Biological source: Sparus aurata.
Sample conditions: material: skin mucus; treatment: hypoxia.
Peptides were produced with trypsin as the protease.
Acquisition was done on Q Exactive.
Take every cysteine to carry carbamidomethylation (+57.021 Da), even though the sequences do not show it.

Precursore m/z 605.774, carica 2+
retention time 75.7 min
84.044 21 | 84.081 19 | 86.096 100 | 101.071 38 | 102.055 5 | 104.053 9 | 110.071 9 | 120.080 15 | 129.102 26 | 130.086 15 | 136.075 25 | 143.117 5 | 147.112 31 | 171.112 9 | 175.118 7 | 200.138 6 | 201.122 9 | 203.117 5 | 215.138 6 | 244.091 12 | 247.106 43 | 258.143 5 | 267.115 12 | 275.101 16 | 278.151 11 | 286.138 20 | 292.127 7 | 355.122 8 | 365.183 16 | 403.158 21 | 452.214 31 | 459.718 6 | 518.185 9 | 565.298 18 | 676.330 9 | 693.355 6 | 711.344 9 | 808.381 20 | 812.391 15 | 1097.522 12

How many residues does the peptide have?
10 residues in total.

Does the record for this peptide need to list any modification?
The answer is yes: cyclisation to pyroglutamate on the N-terminus.

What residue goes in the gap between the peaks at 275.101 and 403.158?
The residue matching the gap of 128.057 is glutamine (Q), residue mass 128.059.

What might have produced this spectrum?
(-17.03)-QYQDQLSSMK
Certainty: near certain
Competing matches: n/a

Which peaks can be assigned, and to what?
y1	147.11
y2	278.15
y3	365.18
y4	452.21
y5	565.30
y6	693.36
y7	808.38
b2	275.10
b3	403.16
b4	518.19
y1-H2O	129.10
y1-NH3	130.09
y6-NH3	676.33
y8-H2O²⁺	459.72
a1	84.04
a2	247.11
int LS	201.12
int QD	244.09
int YQ	292.13
imm K-NH3	84.08
imm L/I	86.10
imm Q	101.07
imm M	104.05
imm Y	136.08
Likely co-fragmented peptide: IGDLTMNYGVK (2+), giving b2 171.11, b3 286.14, y6 711.34, y7 812.39, y10 1097.52